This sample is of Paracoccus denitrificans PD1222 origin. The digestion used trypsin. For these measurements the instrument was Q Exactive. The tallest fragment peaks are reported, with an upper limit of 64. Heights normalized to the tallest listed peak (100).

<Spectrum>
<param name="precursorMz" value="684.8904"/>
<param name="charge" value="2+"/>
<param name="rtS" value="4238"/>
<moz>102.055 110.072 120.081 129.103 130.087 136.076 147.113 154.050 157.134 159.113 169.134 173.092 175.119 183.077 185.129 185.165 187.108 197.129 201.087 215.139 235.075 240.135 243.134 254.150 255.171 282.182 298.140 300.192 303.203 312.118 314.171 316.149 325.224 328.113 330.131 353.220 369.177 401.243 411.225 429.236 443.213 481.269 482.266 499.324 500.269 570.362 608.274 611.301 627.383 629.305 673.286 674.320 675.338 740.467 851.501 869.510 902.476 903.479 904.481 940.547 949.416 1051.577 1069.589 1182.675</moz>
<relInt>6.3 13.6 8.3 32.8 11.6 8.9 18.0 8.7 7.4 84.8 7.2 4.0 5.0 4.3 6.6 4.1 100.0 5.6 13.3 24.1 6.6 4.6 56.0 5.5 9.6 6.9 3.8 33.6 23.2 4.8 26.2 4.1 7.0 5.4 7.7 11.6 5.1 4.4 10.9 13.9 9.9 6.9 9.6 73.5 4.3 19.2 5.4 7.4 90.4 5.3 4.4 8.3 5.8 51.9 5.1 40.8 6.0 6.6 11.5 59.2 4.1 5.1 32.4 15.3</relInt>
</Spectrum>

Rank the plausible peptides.
SVLEAELGAPVGVK (prob. 99%)

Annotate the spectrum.
Imm-E (102.055), y1-H2O (129.103), y1-NH3 (130.087), y1 (147.113), a2 (159.113), internal PV-CO (169.134), internal EA-CO (173.092), internal EA-H2O (183.077), b2 (187.108), internal PV (197.129), internal EA (201.087), internal LE-CO (215.139), internal LE (243.134), internal PVG (254.150), b3-H2O (282.182), b3 (300.192), y3 (303.203), internal EAE-H2O (312.118), internal LEA (314.171), internal EAE (330.131), internal PVGV (353.220), b4-H2O (411.225), b4 (429.236), internal LEAE (443.213), b5-H2O (482.266), y5 (499.324), b5 (500.269), y6 (570.362), b6-H2O (611.301), y7 (627.383), y8 (740.467), y9-H2O (851.501), y9 (869.510), y10 (940.547), y11-H2O (1051.577), y11 (1069.589), y12 (1182.675)